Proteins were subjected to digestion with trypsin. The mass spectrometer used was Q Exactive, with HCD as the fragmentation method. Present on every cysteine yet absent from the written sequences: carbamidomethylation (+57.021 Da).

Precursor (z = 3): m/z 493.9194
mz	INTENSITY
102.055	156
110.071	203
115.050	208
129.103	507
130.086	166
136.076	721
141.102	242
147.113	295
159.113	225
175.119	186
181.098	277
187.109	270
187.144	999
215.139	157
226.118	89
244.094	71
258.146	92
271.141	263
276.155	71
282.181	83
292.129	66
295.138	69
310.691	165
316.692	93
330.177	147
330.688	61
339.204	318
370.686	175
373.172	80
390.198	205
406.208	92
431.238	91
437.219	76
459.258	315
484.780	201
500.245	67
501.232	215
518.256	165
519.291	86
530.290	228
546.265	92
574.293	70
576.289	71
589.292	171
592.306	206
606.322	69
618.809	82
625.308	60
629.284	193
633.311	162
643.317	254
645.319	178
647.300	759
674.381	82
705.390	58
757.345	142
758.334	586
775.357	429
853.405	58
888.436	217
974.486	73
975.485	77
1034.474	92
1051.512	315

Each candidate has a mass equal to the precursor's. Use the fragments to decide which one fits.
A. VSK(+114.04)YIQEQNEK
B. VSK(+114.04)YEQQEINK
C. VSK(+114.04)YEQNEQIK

Option A.

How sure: very strong, 99%
Peak labels: 102.055 [immonium E]; 129.103 [y1-H2O]; 130.086 [y1-NH3]; 136.076 [immonium Y]; 147.113 [y1]; 159.113 [a2]; 187.109 [b2]; 244.094 [int NE]; 258.146 [y2-H2O]; 276.155 [y2]; 330.177 [int SK(+114.04)]; 373.172 [y3-NH3]; 390.198 [y3]; 406.208 [int K(+114.04)Y]; 500.245 [y4-H2O]; 501.232 [y4-NH3]; 518.256 [y4]; 519.291 [int K(+114.04)YI]; 574.293 [b4-H2O]; 592.306 [b4]; 606.322 [int SK(+114.04)YI]; 629.284 [y5-H2O]; 647.300 [y5]; 705.390 [b5]; 757.345 [y6-H2O]; 758.334 [y6-NH3]; 775.357 [y6]; 888.436 [y7]; 1034.474 [y8-NH3]; 1051.512 [y8]